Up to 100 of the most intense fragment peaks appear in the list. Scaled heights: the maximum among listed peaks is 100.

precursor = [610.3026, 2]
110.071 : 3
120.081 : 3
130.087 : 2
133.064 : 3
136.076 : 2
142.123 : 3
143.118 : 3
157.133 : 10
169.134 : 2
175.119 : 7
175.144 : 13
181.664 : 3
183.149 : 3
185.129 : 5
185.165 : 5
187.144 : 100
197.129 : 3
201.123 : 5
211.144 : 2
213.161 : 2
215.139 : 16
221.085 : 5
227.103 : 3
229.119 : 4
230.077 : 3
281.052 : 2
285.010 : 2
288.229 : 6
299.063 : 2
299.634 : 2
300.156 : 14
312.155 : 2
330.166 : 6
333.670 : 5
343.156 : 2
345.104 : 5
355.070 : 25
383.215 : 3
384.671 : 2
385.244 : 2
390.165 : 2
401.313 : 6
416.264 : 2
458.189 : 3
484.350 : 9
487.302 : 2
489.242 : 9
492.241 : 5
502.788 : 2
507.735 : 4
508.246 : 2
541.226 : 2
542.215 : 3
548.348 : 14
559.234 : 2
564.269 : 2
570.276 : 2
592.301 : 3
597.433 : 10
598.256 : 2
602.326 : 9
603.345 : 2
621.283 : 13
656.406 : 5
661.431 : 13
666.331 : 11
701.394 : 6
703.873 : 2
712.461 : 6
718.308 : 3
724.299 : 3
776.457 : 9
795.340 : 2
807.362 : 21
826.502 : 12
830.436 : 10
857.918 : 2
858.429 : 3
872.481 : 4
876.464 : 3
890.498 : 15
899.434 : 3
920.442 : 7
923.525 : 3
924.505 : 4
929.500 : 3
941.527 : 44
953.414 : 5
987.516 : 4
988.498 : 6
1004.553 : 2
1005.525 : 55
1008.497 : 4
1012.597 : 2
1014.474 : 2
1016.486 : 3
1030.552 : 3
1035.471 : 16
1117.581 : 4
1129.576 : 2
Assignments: 175.119 y1; 492.241 y4; 621.283 y5; 807.362 y6; 920.442 y7; 1035.471 y8; 185.129 b2; 300.156 b3; 157.133 a2
Rank 1: ALDLWETSER (prob. 0.90)
Modified residues: none; Elemental formula: C53H82N14O19; Error: +2.1 ppm; Share of listed intensity explained: 14%; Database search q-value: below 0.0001; Taxon: Mycobacterium tuberculosis; Observed mass: 1218.591 Da; Order taken from the database: A1-L2, T7-E9
Another precursor seems to contribute: LPEYAHSTVEVLNAER, charge 3, m/z 609.98; its peaks: 211.144 b2; 489.242 y4; 602.326 y5; 701.394 y6; 830.436 y7; 929.500 y8; 1030.552 y9; 1117.581 y10

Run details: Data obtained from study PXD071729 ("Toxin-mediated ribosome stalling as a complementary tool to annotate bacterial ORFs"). The biological source of the sample is Mycobacterium tuberculosis H37Rv. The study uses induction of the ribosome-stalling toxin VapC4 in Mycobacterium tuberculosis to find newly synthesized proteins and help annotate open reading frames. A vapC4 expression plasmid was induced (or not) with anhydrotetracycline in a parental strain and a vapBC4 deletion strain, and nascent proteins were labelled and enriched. Proteolytic enzyme: trypsin. Acquired on Orbitrap Eclipse.